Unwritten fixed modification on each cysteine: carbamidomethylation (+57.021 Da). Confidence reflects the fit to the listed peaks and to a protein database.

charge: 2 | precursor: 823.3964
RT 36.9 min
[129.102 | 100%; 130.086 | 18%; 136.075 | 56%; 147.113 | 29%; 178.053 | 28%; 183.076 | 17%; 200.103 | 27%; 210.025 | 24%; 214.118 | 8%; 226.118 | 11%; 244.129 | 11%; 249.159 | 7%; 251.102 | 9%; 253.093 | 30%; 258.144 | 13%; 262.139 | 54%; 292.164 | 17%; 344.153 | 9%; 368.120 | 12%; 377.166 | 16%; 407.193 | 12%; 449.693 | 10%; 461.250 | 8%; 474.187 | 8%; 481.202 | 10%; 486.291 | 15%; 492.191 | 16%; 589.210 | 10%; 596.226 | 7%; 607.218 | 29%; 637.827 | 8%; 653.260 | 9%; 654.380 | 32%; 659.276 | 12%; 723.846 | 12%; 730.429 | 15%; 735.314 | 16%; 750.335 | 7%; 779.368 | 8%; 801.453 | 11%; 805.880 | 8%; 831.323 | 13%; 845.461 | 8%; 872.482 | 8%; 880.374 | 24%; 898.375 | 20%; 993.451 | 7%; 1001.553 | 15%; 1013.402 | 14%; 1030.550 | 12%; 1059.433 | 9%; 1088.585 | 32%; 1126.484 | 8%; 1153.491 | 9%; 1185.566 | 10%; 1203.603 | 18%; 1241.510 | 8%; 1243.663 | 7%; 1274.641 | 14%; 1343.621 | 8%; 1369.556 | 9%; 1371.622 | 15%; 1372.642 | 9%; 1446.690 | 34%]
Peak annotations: 147.113 is y1; 461.250 is y3; 730.429 is y5; 845.461 is y6; 1001.553 is y8; 1088.585 is y9; 1203.603 is y10; 1274.641 is y11; 637.827 is y11^2; 1446.690 is y13; 723.846 is y13^2; 200.103 is b2; 1185.566 is b12; 1371.622 is b13; 750.335 is b14^2; 129.102 is y1-H2O; 130.086 is y1-NH3; 258.144 is y2-NH3; 1372.642 is y12-NH3; 779.368 is y14-NH3^2; 183.076 is b2-NH3; 226.118 is internal SGV-H2O; 244.129 is internal SGV
Assignment: AQGDADSGVDRLWQK
Match probability: 0.99
PTMs: none
Formula: C69H108N22O25
Error: -4.5 ppm
Bonds covered: 10 of 14
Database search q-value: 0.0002
Precursor neutral mass: 1644.778 Da
Residues the ladder does not order: A1-Q2, G3-D4, G8-V9, R11-L12
Apparently also in the isolation window: IYDTCIGCTQCVR [z=2] - 653.260 is b5; 880.374 is y7; 1153.491 is y9; 1369.556 is y11

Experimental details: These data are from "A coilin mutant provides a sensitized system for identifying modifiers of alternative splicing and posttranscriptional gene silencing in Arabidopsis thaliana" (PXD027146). Taxon: Arabidopsis thaliana. Conditions of this sample: strain: Col-0; material: seedlings; time: 2 weeks old. Enzyme used for proteolysis: trypsin. Data were collected with HCD fragmentation on Q Exactive.